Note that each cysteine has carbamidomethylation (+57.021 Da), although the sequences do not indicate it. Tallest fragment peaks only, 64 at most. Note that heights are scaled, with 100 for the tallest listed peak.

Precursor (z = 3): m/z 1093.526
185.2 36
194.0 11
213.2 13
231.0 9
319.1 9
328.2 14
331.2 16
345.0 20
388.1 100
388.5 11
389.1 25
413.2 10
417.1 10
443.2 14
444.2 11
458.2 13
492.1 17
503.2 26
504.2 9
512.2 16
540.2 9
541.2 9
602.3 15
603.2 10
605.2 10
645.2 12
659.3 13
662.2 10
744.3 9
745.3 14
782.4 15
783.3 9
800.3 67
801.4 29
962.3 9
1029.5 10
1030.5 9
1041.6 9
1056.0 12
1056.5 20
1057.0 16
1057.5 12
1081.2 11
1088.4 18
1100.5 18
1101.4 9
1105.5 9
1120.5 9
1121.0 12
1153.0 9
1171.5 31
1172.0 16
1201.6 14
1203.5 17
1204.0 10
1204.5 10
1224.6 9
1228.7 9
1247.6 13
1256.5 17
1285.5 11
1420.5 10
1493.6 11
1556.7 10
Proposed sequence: VIDDNFGLTEGLM[+15.9949]TTVHAM[+15.9949]TATQPTVDGPSK, probability 90%
Monoisotopic mass: 3277.5483 Da
Explained intensity: 49%
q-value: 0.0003
Protein match: Glyceraldehyde-3-phosphate dehydrogenase (Tery_2881, Q110M1)
Protein's organism: Trichodesmium erythraeum
Observed mass: 3277.556 Da
Peak identities:
185.2 36 a2
194.0 11 ?
213.2 13 b2
231.0 9 ?
319.1 9 ?
328.2 14 b3
331.2 16 y3
345.0 20 ?
388.1 100 y4
388.5 11 ?
389.1 25 ?
413.2 10 ?
417.1 10 ?
443.2 14 b4
444.2 11 ?
458.2 13 ?
492.1 17 ?
503.2 26 y5
504.2 9 y5+i
512.2 16 ?
540.2 9 b5-NH3
541.2 9 ?
602.3 15 y6
603.2 10 ?
605.2 10 ?
645.2 12 ?
659.3 13 ?
662.2 10 ?
744.3 9 b7-NH3
745.3 14 ?
782.4 15 y8-H2O
783.3 9 y8-H2O+i
800.3 67 y8
801.4 29 y8+i
962.3 9 ?
1029.5 10 y10
1030.5 9 ?
1041.6 9 ?
1056.0 12 ?
1056.5 20 ?
1057.0 16 ?
1057.5 12 ?
1081.2 11 b20-H2O(2+)
1088.4 18 ?
1100.5 18 y11
1101.4 9 y11+i
1105.5 9 ?
1120.5 9 ?
1121.0 12 ?
1153.0 9 ?
1171.5 31 ?
1172.0 16 ?
1201.6 14 y12
1203.5 17 y23(2+)
1204.0 10 ?
1204.5 10 ?
1224.6 9 ?
1228.7 9 ?
1247.6 13 ?
1256.5 17 b12-H2O
1285.5 11 ?
1420.5 10 ?
1493.6 11 ?
1556.7 10 y15

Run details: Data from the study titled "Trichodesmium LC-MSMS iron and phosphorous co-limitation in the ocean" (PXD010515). The sample is from Trichodesmium erythraeum IMS101. Digestion of the proteins employed trypsin. Instrument: Orbitrap Fusion. Fragments were measured at unit resolution, so match them within 0.5 m/z.